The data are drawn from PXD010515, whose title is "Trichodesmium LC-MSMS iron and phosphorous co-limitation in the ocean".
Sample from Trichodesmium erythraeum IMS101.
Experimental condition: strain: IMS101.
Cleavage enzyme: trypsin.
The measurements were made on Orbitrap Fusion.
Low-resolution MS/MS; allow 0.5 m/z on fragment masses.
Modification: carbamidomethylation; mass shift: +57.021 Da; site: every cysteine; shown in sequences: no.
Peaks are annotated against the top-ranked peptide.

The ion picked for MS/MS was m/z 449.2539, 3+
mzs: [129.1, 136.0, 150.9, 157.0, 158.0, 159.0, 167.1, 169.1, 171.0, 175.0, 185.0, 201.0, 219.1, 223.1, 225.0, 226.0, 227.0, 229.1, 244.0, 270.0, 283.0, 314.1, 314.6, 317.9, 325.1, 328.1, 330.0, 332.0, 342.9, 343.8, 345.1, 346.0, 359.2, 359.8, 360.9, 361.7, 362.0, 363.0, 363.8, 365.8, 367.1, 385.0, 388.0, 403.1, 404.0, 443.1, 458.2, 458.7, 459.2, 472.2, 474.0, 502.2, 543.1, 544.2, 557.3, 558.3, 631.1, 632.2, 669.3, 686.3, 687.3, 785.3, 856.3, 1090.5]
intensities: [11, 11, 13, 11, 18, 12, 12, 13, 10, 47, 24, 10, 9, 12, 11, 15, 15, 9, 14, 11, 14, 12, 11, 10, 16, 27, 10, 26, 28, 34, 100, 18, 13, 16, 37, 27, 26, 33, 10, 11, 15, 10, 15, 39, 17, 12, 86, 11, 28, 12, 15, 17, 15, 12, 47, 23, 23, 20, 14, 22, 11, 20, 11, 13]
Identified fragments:
y1	175.0
y3	345.1
y4	458.2
y5	557.3
y6	686.3
y6 2+	343.8
y7	785.3
y8	856.3
y9 2+	502.2
y10	1090.5
y1-H2O	157.0
y1-NH3	158.0
y2-H2O	270.0
y3-NH3	328.1
y6-NH3	669.3
b5-H2O	472.2
b6-H2O	543.1
y5 M+1	558.3
y6 M+1	687.3
Proposed sequence: ASPSFAVEVLGLR [0.99]
Precursor mass error: -0.2 ppm; Matched intensity: 42%; Protein's organism: Trichodesmium erythraeum; Observed mass: 1344.740 Da; Order not fixed by the main ion series: A1-P3, G11-L12